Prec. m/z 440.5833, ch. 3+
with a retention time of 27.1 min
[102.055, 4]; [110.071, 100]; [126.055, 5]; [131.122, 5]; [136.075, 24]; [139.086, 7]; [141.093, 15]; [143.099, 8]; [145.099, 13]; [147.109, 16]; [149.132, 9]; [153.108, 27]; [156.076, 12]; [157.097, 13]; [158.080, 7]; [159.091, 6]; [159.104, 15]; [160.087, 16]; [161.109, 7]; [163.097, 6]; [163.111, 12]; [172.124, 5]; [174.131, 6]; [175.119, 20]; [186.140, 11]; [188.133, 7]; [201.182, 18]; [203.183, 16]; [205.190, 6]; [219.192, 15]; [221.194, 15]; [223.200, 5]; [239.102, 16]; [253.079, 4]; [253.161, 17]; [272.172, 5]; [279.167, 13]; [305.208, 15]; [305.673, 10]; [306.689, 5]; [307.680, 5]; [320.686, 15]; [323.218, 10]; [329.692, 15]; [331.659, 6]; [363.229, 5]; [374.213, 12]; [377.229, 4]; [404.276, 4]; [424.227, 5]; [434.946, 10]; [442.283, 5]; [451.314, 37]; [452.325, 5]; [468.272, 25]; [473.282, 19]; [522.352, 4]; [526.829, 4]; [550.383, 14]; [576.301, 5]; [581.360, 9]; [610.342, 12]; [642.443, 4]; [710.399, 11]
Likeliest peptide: (itraq8)-YLEHVQAR [99%]
PTMs: an iTRAQ 8-plex tag on the N-terminus
Mass error: -1.5 ppm
Intensity explained: 32%
Taxon: Penaeus vannamei
Precursor neutral mass: 1318.728 Da
Explained peaks: imm(E) = 102.06, imm(H) = 110.07, imm(Y) = 136.08, y1 = 175.12, y5 2+ = 305.67, y3 = 374.21, b4 2+ = 424.23, b1 = 468.27, y4 = 473.28, b2 = 581.36, y5 = 610.34, b3 = 710.40

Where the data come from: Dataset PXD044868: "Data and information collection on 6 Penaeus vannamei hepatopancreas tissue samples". Sampled organism(s): Penaeus vannamei. The protease here was trypsin. These spectra were measured on Q Exactive HF.